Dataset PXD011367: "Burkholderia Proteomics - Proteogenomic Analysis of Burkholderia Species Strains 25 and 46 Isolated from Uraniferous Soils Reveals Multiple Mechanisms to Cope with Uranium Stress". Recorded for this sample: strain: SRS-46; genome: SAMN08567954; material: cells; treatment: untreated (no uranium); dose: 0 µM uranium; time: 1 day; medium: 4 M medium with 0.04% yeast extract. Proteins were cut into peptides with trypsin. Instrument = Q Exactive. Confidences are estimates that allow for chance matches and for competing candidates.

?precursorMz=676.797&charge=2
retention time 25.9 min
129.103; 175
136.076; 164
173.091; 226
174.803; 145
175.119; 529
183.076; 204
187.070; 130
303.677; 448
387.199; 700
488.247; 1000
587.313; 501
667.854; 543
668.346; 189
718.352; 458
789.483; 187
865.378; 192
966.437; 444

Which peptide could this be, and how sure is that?
EAGETM(+15.99)MVTPDR (0.98)

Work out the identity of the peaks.
  173.091 a(2)+
  175.119 y(1)+
  183.076 b(2)-H2O+
  187.070 int. GE
  387.199 y(3)+
  488.247 y(4)+
  587.313 y(5)+
  718.352 y(6)+
  966.437 y(8)+

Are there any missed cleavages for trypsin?
Zero missed sites.